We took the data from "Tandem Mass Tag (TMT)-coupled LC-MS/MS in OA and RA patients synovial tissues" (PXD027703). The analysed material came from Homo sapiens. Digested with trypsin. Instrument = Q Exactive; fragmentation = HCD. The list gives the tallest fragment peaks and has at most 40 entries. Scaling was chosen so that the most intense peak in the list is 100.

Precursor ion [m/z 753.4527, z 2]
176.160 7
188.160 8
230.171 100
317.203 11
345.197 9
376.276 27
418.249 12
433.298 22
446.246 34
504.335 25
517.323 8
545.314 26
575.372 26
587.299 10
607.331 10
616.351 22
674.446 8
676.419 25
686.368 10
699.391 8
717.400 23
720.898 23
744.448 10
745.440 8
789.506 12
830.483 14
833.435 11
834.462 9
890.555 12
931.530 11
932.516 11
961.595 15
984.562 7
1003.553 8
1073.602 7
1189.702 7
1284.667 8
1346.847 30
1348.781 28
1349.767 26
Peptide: [TMT6plex]-SEVATLTAAGK[TMT6plex] 0.99
Modifications: a TMT 6/10/11-plex tag on the N-terminus and a TMT 6/10/11-plex tag on K11
Calculated monoisotopic mass: 1504.8867 Da
Bonds covered: 10 of 10
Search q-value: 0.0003
Stretches of unproven order: none
What each peak is: 230.171 [tag ion], 317.203 [b1], 376.276 [y1], 418.249 [a2], 433.298 [y2], 446.246 [b2], 504.335 [y3], 517.323 [a3], 545.314 [b3], 575.372 [y4], 616.351 [b4], 676.419 [y5], 699.391 [b5-18], 717.400 [b5], 744.448 [precursor-18^2+], 789.506 [y6], 830.483 [b6], 890.555 [y7], 931.530 [b7], 961.595 [y8], 984.562 [b8-18], 1073.602 [b9], 1189.702 [y10]